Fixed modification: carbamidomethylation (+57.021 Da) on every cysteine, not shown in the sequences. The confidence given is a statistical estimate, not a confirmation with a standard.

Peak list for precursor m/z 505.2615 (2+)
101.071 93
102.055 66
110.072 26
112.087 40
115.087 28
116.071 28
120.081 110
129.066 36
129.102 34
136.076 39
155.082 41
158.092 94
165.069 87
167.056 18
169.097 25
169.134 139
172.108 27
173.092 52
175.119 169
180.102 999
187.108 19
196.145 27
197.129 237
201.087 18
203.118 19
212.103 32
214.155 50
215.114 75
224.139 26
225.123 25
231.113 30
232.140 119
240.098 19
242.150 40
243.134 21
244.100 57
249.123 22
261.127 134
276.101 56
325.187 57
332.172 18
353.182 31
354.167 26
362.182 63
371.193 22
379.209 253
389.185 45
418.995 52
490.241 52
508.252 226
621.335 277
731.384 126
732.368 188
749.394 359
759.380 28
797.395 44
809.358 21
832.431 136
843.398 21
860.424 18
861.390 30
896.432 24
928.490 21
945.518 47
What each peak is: 101.071 is immonium Q, 102.055 is immonium E, 112.087 is immonium R-NH3, 120.081 is immonium F, 158.092 is y1-NH3, 175.119 is y1, 197.129 is b2-CH4SO, 214.155 is int QL-CO, 215.114 is y2-NH3, 225.123 is int LE-H2O, 232.140 is y2, 242.150 is int QL, 243.134 is int LE, 261.127 is b2, 276.101 is int M[Oxidation]Q, 325.187 is b3-CH4SO, 353.182 is int QLE-H2O, 362.182 is y3-NH3, 371.193 is int QLE, 379.209 is y3, 389.185 is b3, 490.241 is y4-H2O, 508.252 is y4, 621.335 is y5, 731.384 is y6-H2O, 732.368 is y6-NH3, 749.394 is y6, 832.431 is y7-CH4SO, 896.432 is y7
Best hit: LM[Oxidation]QLEFGR - very high, 99%
Mods: oxidation on M2; Chemical formula: C44H72N12O13S; Calculated mass: 1008.5063 Da; Precursor mass error: +2.2 ppm; Explained intensity: 59%; Cleavages seen: 7 of 7; Organism: Equus caballus; Precursor neutral mass: 1008.508 Da; Order not shown by the fragments: none

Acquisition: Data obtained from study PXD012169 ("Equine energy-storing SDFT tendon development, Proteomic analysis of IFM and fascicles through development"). The sample derives from Equus caballus. Sample conditions: material: superficial digital flexor tendon interfascicular matrix; time: 1-2 years. The protease here was trypsin. Mass spectrometer used: Q Exactive.